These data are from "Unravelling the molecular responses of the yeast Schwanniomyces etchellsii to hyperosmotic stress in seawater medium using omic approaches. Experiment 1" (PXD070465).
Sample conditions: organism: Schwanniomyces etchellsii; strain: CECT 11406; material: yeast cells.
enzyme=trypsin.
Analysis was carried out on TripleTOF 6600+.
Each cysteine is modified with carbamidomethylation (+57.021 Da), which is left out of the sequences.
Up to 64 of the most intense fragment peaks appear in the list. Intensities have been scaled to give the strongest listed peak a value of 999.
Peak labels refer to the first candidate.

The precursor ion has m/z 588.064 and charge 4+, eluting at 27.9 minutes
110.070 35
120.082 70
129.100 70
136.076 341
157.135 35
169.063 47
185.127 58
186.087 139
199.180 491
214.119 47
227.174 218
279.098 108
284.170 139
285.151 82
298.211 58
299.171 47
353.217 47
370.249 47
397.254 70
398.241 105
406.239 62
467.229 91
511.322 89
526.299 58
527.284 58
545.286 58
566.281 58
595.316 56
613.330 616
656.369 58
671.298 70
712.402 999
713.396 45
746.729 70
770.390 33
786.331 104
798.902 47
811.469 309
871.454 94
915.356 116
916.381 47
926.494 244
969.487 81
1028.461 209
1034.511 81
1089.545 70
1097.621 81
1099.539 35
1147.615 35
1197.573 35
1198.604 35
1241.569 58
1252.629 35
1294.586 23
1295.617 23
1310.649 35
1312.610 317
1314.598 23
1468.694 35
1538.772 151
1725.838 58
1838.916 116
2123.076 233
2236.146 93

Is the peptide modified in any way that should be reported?
None.

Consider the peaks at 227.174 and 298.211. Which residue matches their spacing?
gap=71.037; residue=alanine (A); residue mass=71.037

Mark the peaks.
284.170 y2+; 397.254 y3+; 526.299 y4+; 613.330 y5+; 712.402 y6+; 811.469 y7+; 406.239 y7++; 926.494 y8+; 1089.545 y9+; 545.286 y9++; 1252.629 y10+; 1468.694 y12+; 798.902 y13++; 1725.838 y14+; 1838.916 y15+; 969.487 y16++; 2123.076 y18+; 2236.146 y19+; 227.174 b2+; 298.211 b3+; 511.322 b5+; 1097.621 b10+; 1538.772 b13+; 595.316 y5-H2O+; 199.180 a2+; 157.135 int(LA-CO); 185.127 int(LA); 186.087 int(AN); 214.119 int(NV); 279.098 int(YD); 299.171 int(LAN); 398.241 int(LANV); 110.070 imm. H; 136.076 imm. Y

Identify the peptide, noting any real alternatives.
#1 LLANVLEKSEYYDVVSEIHK - 99%

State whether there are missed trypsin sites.
It contains 1, located after K8.

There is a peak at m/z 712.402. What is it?
Ion: y6+. m/z: 712.402. Corresponds to the last 6 residues (VSEIHK), charge 1+.

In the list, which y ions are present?
y2, y3, y4, y5, y6, y7, y8, y9, y10, y12, y13, y14, y15, y16, y18 and y19.